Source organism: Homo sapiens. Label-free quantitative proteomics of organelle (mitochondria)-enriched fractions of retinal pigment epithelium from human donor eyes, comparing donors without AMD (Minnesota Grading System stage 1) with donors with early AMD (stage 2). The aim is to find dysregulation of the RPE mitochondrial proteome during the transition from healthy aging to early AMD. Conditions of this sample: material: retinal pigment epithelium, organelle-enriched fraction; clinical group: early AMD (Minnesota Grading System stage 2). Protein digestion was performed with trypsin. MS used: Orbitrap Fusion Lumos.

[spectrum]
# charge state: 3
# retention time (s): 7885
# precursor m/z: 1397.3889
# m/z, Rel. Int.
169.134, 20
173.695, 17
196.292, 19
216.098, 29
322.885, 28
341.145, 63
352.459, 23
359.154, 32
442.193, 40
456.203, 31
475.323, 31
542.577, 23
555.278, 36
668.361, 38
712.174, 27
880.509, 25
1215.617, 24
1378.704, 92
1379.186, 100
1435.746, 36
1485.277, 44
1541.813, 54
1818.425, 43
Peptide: [Acetyl]-TSQPVPNETIIVLPSNVINFSQAEKPEPTNQGQDSLKK (prob. 60%)
Precursor neutral mass: 4189.145 Da
Matched peaks: internal-SQ 216.10; b3-H2O 341.15; b3 359.15; internal-PNET 442.19; b4 456.20; y4 475.32; b5 555.28; internal-PNETII 668.36; y11 1215.62; y25++ 1378.70; y33++ 1818.43